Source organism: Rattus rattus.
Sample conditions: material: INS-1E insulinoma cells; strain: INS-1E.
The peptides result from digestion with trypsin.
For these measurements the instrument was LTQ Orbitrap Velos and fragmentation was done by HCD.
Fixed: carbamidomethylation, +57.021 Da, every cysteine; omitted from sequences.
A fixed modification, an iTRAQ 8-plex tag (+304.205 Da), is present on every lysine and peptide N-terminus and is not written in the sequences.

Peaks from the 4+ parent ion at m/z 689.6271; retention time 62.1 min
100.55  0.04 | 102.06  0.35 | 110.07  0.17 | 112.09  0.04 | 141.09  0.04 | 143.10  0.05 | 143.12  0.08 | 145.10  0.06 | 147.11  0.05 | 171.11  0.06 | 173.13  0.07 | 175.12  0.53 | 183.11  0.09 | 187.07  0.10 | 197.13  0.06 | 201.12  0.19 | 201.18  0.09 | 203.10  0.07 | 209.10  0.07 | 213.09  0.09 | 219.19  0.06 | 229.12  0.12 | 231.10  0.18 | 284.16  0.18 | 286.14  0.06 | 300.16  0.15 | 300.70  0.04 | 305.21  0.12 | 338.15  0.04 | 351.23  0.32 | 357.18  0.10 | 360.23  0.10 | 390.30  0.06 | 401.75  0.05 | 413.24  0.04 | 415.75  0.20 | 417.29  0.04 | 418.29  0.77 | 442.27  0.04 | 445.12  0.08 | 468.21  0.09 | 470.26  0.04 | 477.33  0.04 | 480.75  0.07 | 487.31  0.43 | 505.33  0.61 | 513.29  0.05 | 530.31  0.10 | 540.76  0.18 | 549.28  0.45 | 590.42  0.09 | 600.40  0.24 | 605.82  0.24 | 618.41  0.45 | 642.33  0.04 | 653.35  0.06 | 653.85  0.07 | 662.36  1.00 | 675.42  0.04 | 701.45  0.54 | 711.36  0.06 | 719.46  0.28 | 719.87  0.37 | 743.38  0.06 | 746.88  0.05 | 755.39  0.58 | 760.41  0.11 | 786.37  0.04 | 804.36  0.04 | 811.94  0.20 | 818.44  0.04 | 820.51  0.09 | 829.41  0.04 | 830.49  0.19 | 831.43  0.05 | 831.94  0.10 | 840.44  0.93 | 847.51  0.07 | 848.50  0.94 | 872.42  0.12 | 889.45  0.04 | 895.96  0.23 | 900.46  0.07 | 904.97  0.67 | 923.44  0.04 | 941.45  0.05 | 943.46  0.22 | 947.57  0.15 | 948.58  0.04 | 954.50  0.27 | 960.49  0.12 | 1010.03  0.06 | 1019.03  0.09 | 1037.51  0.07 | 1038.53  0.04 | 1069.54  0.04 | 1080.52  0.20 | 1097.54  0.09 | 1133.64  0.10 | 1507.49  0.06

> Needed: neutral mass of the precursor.
In daltons, 2754.479, from (m/z − 1.00728) × 4.

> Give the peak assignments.
102.06	imm E
110.07	imm H
112.09	imm R-NH3
143.12	GL-CO internal
171.11	GL internal
173.13	SL-CO internal
175.12	y1
183.11	SL-H2O internal
187.07	EG internal
201.12	SL internal
203.10	TE-CO internal
209.10	HA internal
213.09	TE-H2O internal
229.12	EV internal
231.10	TE internal
286.14	VEG internal
300.16	EGL internal
305.21	cleaved tag
338.15	HAE internal
357.18	GLAD internal
390.30	a1
413.24	LADL internal
418.29	b1
477.33	a2
480.75	y8^2
487.31	b2-H2O
505.33	b2
513.29	y4-NH3
530.31	y4
540.76	y9-NH3^2
549.28	y9^2
590.42	a3
600.40	b3-H2O
605.82	y10^2
618.41	b3
642.33	y5-NH3
653.35	y11-H2O^2
653.85	y11-NH3^2
662.36	y11^2
701.45	b4-H2O
711.36	y12-NH3^2
719.46	b4
719.87	y12^2
743.38	y6-NH3
746.88	y13-NH3^2
755.39	y13^2
760.41	y6
811.94	y14^2
820.51	a5
830.49	b5-H2O
831.43	y15-H2O^2
831.94	y15-NH3^2
840.44	y15^2
848.50	b5
872.42	y7-NH3
889.45	y7
895.96	y16-H2O^2
904.97	y16^2
943.46	y8-NH3
947.57	b6
948.58	b6 isotope
954.50	y17^2
960.49	y8
1010.03	y18-H2O^2
1019.03	y18^2
1069.54	y19^2
1080.52	y9-NH3
1097.54	y9
1133.64	b8

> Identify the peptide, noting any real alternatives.
LSLTEVEGLADLIHAETEAQRR
Confidence: near certain, 99%
Also possible: -

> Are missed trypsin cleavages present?
Yes: after R21 (1 in all).

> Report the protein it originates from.
5-taurinomethyluridine-[tRNA] synthase subunit GTPB3, mitochondrial (Gtpbp3, Q5PQQ1, Rattus norvegicus), residues 153 to 174 (not unique: other genes encoding it, 1).